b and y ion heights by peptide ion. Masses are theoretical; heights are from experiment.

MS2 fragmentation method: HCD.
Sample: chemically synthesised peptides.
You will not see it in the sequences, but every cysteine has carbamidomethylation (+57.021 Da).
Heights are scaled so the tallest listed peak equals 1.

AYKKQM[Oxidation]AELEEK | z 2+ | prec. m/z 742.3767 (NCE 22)
• 276.155 (0.50) "y2"
• 363.203 (0.21) "b3"
• 405.198 (0.37) "y3"
• 491.298 (0.24) "b4"
• 518.282 (0.39) "y4"
• 625.326 (0.63) "y10++"
• 669.324 (1.00) "b11++"
• 966.471 (0.23) "b8"
• 993.456 (0.81) "y8"
• 1121.551 (0.61) "y9"
• 1208.598 (0.60) "b10"

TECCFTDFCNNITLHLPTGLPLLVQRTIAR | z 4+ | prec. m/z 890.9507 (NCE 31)
• 175.119 (0.14) "y1"
• 231.098 (0.18) "b2"
• 391.128 (0.11) "b3"
• 551.159 (0.04) "b4"
• 583.872 (0.07) "y10++"
• 595.700 (0.03) "y16+++"
• 698.227 (0.03) "b5"
• 767.975 (1.00) "y14++"
• 780.801 (0.02) "y21+++"
• 824.517 (0.28) "y15++"
• 834.144 (0.13) "y22+++"
• 883.167 (0.19) "y23+++"
• 893.047 (0.35) "y16++"
• 921.509 (0.10) "y24+++"
• 949.589 (0.15) "y17++"
• 955.192 (0.21) "y25+++"
• 1000.112 (0.38) "y18++"
• 1004.215 (0.14) "y26+++"
• 1056.654 (0.07) "y19++"
• 1057.558 (0.07) "y27+++"
• 1105.882 (0.03) "b28+++"
• 1110.902 (0.05) "y28+++"
• 1113.676 (0.05) "y20++"
• 1170.697 (0.06) "y21++"
• 1250.713 (0.05) "y22++"
• 1324.247 (0.04) "y23++"
• 1505.818 (0.03) "y26++"

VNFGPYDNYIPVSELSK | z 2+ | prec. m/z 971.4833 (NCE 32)
• 147.113 (0.03) "y1"
• 214.119 (0.27) "b2"
• 234.145 (0.09) "y2"
• 347.229 (0.08) "y3"
• 361.187 (0.04) "b3"
• 418.208 (0.02) "b4"
• 476.271 (0.05) "y4"
• 515.261 (0.01) "b5"
• 563.304 (0.17) "y5"
• 662.372 (0.02) "y6"
• 759.425 (1.00) "y7"
• 762.883 (0.05) "y13++"
• 791.393 (0.01) "y14++"
• 793.352 (0.01) "b7"
• 864.928 (0.01) "y15++"
• 872.509 (0.15) "y8"
• 907.394 (0.01) "b8"
• 1035.572 (0.05) "y9"
• 1070.458 (0.01) "b9"
• 1149.615 (0.05) "y10"
• 1183.542 (0.01) "b10"
• 1264.642 (0.06) "y11"
• 1379.663 (0.01) "b12"
• 1427.705 (0.02) "y12"
• 1524.758 (0.04) "y13"
• 1581.780 (0.03) "y14"
• 1728.848 (0.01) "y15"

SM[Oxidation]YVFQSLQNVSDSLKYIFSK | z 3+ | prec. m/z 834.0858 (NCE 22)
• 147.113 (0.03) "y1"
• 235.075 (0.51) "b2"
• 398.138 (0.33) "b3"
• 497.206 (0.41) "b4"
• 594.319 (0.03) "y10++"
• 643.853 (0.03) "y11++"
• 644.275 (0.12) "b5"
• 700.875 (0.07) "y12++"
• 764.904 (0.10) "y13++"
• 772.333 (0.09) "b6"
• 821.446 (0.08) "y14++"
• 864.962 (0.33) "y15++"
• 928.991 (0.37) "y16++"
• 1002.525 (1.00) "y17++"
• 1052.060 (0.37) "y18++"
• 1133.591 (0.75) "y19++"
• 1187.631 (0.04) "y10"

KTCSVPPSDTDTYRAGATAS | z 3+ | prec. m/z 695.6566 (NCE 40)
• 106.050 (0.52) "y1"
• 177.087 (0.31) "y2"
• 230.150 (0.10) "b2"
• 390.181 (0.08) "b3"
• 477.213 (0.11) "b4"
• 576.281 (1.00) "b5"
• 633.331 (0.09) "y7"
• 673.334 (0.13) "b6"
• 755.344 (0.07) "y15++"
• 796.395 (0.22) "y8"
• 897.442 (0.23) "y9"
• 1012.469 (0.15) "y10"
• 1113.517 (0.11) "y11"
• 1228.544 (0.06) "y12"
• 1315.576 (0.19) "y13"

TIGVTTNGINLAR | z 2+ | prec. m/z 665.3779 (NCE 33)
• 175.119 (0.11) "y1"
• 215.139 (0.49) "b2"
• 246.156 (0.07) "y2"
• 272.160 (0.64) "b3"
• 359.240 (0.04) "y3"
• 371.229 (0.07) "b4"
• 379.219 (0.01) "y7++"
• 429.743 (0.01) "y8++"
• 472.277 (0.02) "b5"
• 473.283 (0.13) "y4"
• 480.267 (0.03) "y9++"
• 573.324 (0.01) "b6"
• 586.367 (0.05) "y5"
• 614.854 (0.01) "y12++"
• 643.389 (0.23) "y6"
• 687.367 (0.01) "b7"
• 757.432 (0.28) "y7"
• 858.479 (0.39) "y8"
• 959.527 (1.00) "y9"
• 1058.595 (0.08) "y10"
• 1115.617 (1.00) "y11"

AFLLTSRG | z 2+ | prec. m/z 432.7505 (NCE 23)
• 210.614 (0.01) "y4++"
• 219.113 (0.75) "b2"
• 232.140 (0.01) "y2"
• 267.156 (0.01) "y5++"
• 319.172 (0.11) "y3"
• 323.698 (0.09) "y6++"
• 332.197 (0.38) "b3"
• 395.235 (0.01) "b7++"
• 397.232 (0.04) "y7++"
• 420.220 (0.80) "y4"
• 445.281 (0.03) "b4"
• 533.304 (0.99) "y5"
• 546.329 (0.01) "b5"
• 646.388 (1.00) "y6"
• 793.457 (0.02) "y7"

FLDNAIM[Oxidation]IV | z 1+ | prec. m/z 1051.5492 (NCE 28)
• 231.170 (0.03) "y2"
• 261.160 (0.07) "b2"
• 376.187 (0.10) "b3"
• 378.206 (0.33) "y3"
• 490.230 (0.10) "b4"
• 491.290 (0.18) "y4"
• 561.267 (1.00) "b5"
• 674.351 (0.49) "b6"
• 821.386 (0.51) "b7"
• 934.470 (0.25) "b8"

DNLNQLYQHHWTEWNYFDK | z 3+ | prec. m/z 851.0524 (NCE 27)
• 147.113 (0.14) "y1"
• 230.077 (0.65) "b2"
• 262.140 (0.05) "y2"
• 343.161 (0.16) "b3"
• 409.208 (0.06) "y3"
• 457.204 (0.04) "b4"
• 572.271 (0.06) "y4"
• 585.263 (0.06) "b5"
• 686.314 (0.05) "y5"
• 698.347 (0.05) "b6"
• 713.315 (0.11) "y10++"
• 775.860 (0.07) "b12++"
• 781.844 (0.17) "y11++"
• 845.873 (0.14) "y12++"
• 872.394 (0.07) "y6"
• 927.405 (0.60) "y13++"
• 983.947 (0.66) "y14++"
• 990.443 (0.08) "b15++"
• 1001.436 (0.07) "y7"
• 1047.976 (0.36) "y15++"
• 1102.484 (0.18) "y8"
• 1104.998 (1.00) "y16++"
• 1161.540 (0.25) "y17++"

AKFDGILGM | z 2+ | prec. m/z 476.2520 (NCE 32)
• 150.058 (1.00) "y1"
• 200.139 (0.13) "b2"
• 207.080 (0.94) "y2"
• 320.164 (0.10) "y3"
• 347.208 (0.05) "b3"
• 462.235 (0.12) "b4"
• 519.256 (0.10) "b5"
• 632.340 (0.48) "b6"
• 745.424 (0.15) "b7"
• 802.446 (0.07) "b8"

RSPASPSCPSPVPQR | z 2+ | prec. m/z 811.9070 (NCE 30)
• 175.119 (0.73) "y1"
• 244.140 (0.36) "b2"
• 400.230 (0.40) "y3"
• 499.262 (0.21) "b5"
• 596.352 (0.07) "y5"
• 683.347 (0.11) "b7"
• 690.340 (0.13) "y13++"
• 780.436 (0.10) "y7"
• 843.378 (0.09) "b8"
• 1027.463 (0.24) "b10"
• 1124.552 (0.31) "y10"
• 1223.584 (1.00) "b12"
• 1379.674 (0.47) "y13"
• 1448.695 (0.41) "b14"
• 1466.706 (0.53) "y14"

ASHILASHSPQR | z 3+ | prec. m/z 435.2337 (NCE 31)
• 159.076 (0.06) "b2"
• 175.119 (0.26) "y1"
• 200.619 (0.08) "y3++"
• 244.135 (0.02) "y4++"
• 296.135 (0.40) "b3"
• 303.178 (0.05) "y2"
• 312.664 (0.21) "y5++"
• 356.180 (0.15) "y6++"
• 391.699 (0.18) "y7++"
• 400.230 (0.87) "y3"
• 409.219 (0.37) "b4"
• 448.241 (0.31) "y8++"
• 452.735 (0.07) "b9++"
• 487.262 (1.00) "y4"
• 501.262 (0.02) "b10++"
• 504.783 (0.29) "y9++"
• 522.303 (0.20) "b5"
• 573.312 (0.12) "y10++"
• 593.341 (0.10) "b6"
• 616.828 (0.02) "y11++"
• 624.321 (0.15) "y5"
• 680.373 (0.11) "b7"
• 711.353 (0.16) "y6"
• 782.390 (0.19) "y7"
• 895.474 (0.17) "y8"
• 1008.559 (0.02) "y9"

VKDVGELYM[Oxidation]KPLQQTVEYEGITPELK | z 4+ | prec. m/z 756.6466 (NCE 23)
• 147.113 (0.11) "y1"
• 228.171 (0.04) "b2"
• 260.197 (0.10) "y2"
• 294.174 (0.05) "y5++"
• 343.198 (0.04) "b3"
• 442.266 (0.03) "b4"
• 486.292 (0.52) "y4"
• 525.279 (0.12) "y9++"
• 549.292 (0.06) "b14+++"
• 582.975 (0.12) "b15+++"
• 587.340 (0.53) "y5"
• 590.308 (0.05) "b10++"
• 628.330 (0.08) "b6"
• 659.012 (0.07) "b17+++"
• 695.376 (0.10) "b12++"
• 700.424 (0.12) "y6"
• 741.414 (0.16) "b7"
• 759.405 (0.16) "b13++"
• 775.387 (0.04) "b20+++"
• 823.435 (0.19) "b14++"
• 846.765 (0.11) "b22+++"
• 861.440 (0.07) "y22+++"
• 873.958 (0.30) "b15++"
• 874.459 (0.35) "y15++"
• 886.488 (0.34) "y8"
• 923.493 (0.34) "b16++"
• 988.014 (1.00) "b17++"
• 1049.551 (0.22) "y9"
• 1051.513 (0.08) "b9"
• 1069.546 (0.27) "b18++"
• 1134.067 (0.07) "b19++"
• 1162.578 (0.22) "b20++"
• 1178.594 (0.23) "y10"

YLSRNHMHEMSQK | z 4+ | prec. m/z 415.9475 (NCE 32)
• 147.113 (0.54) "y1"
• 275.171 (0.06) "y2"
• 277.155 (0.04) "b2"
• 362.203 (0.30) "y3"
• 380.176 (0.39) "y6++"
• 386.198 (0.02) "b6++"
• 390.182 (0.03) "b9+++"
• 433.201 (0.06) "y10+++"
• 445.697 (0.13) "y7++"
• 462.212 (0.77) "y11+++"
• 462.873 (0.25) "b11+++"
• 493.244 (0.37) "y4"
• 499.906 (1.00) "y12+++"
• 520.248 (0.20) "b8++"
• 584.769 (0.20) "b9++"
• 622.286 (0.39) "y5"
• 634.331 (0.03) "b5"
• 692.814 (0.07) "y11++"
• 759.345 (0.33) "y6"
• 771.390 (0.08) "b6"
• 902.430 (0.14) "b7"